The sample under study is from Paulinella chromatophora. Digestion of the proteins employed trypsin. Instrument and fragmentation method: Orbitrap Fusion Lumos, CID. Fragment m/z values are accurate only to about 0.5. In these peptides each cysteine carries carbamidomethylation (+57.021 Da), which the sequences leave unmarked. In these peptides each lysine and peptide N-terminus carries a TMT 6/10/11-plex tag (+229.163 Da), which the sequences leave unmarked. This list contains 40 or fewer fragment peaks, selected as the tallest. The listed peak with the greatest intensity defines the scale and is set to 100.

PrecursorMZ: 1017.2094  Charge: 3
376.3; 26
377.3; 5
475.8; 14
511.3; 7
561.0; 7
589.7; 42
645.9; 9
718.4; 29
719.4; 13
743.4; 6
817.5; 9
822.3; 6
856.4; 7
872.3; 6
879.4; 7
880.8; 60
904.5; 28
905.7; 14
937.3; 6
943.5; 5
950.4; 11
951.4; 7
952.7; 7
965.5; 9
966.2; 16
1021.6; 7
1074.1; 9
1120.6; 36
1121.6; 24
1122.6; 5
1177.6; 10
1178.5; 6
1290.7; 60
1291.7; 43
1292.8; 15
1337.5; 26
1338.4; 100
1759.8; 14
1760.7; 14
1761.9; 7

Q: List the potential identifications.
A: GLTTGYGAAVGLPSADNEELSVENVK
Reliability: firm

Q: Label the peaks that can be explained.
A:
mz,ion
880.8,y_14++
1290.7,b_12
1291.7,b_12 isotope
589.7,y_3 or b_11++
1120.6,b_10
718.4,y_4
904.5,y_6
376.3,y_1
1337.5,b_25++
1121.6,b_10 isotope
1760.7,y_14 isotope
475.8,b_8++
1759.8,y_14
719.4,y_4 isotope
950.4,b_8
1177.6,b_11
965.5,y_16++
645.9,b_12++
817.5,y_5
951.4,b_8 isotope
952.7,b_18++
561.0,b_10++
511.3,b_9++
879.4,b_7
1021.6,b_9
937.3,y_15++
1178.5,b_11 isotope
377.3,y_1 isotope
943.5,b_18-H2O++

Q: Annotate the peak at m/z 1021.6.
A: m/z 1021.6 is b_9: the first 9 residues (GLTTGYGAA), charge 1+.

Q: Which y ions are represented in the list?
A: y1, y4, y5, y6, y14, y15 and y16.

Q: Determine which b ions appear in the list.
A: b7, b8, b9, b10, b11, b12, b18 and b25.

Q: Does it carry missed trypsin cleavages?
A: Count: 0.